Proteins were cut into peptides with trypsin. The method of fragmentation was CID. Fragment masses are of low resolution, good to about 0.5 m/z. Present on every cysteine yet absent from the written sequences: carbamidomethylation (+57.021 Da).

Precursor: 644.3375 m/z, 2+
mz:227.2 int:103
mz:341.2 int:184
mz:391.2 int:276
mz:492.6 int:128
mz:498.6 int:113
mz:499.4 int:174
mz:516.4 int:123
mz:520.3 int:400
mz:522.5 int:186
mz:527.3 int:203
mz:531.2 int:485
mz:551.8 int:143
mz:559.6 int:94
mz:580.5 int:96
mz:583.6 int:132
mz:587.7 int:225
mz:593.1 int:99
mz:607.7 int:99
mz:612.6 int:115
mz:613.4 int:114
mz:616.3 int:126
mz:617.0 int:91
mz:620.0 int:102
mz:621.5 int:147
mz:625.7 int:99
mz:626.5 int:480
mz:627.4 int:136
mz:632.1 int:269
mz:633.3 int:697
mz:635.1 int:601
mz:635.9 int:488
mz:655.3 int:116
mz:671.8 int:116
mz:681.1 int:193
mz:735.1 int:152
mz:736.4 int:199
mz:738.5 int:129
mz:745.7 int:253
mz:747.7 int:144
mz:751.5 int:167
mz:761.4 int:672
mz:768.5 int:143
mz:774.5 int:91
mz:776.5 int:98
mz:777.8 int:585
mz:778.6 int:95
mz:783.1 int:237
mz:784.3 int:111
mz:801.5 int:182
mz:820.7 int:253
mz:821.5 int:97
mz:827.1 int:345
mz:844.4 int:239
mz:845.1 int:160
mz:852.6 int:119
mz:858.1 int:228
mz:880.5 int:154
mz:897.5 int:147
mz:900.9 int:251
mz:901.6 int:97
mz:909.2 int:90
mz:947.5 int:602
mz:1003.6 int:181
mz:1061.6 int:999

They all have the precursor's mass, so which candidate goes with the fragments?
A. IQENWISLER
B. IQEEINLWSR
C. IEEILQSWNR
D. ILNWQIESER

D, ILNWQIESER.

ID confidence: near certain, 99%
Ions assigned: b(2) (227.2); b(3) (341.2); y(3) (391.2); a(4) (499.4); y(4) (520.3); b(4) (527.3); y(8)^2 (531.2); y(5)-NH3 (616.3); y(5) (633.3); p-H2O^2 (635.1); b(5) (655.3); y(6) (761.4); b(6) (768.5); b(7)-NH3 (880.5); b(7) (897.5); y(7) (947.5); y(8) (1061.6)